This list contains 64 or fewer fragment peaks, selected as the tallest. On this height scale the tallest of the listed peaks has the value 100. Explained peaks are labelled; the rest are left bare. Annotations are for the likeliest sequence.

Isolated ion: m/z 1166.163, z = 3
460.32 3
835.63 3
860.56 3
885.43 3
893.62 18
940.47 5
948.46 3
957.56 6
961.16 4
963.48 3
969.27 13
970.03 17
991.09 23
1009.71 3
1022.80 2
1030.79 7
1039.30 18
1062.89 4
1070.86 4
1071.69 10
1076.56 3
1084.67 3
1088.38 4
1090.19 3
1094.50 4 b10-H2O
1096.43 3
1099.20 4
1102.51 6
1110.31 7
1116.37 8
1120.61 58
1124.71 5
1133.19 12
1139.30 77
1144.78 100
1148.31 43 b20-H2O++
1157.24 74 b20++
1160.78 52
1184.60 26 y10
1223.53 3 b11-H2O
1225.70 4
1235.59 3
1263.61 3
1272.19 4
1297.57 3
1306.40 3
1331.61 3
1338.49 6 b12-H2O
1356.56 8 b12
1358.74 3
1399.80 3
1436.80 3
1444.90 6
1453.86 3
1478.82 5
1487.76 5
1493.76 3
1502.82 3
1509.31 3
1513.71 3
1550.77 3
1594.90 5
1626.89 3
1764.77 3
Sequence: QVGQDGC[Carbamidomethyl]GYFEDRRPSANC[Carbamidomethyl]DPYAVTEAM[Oxidation]MR
Estimated confidence: 30%
Other possibilities: QVGQDGC[Carbamidomethyl]GYFEDRRPSANC[Carbamidomethyl]DPYAVTEAMM[Oxidation]R (25%)
Same sequence; the site is what is uncertain.
Measured neutral mass: 3495.467 Da

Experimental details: Sample source (organism): Pogona vitticeps. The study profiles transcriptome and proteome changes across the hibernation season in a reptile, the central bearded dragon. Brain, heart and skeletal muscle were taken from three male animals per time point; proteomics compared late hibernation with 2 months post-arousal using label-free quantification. Proteins were digested with trypsin. Mass spectrometer: Orbitrap Fusion Lumos. Expect fragment mass errors of up to 0.5 m/z.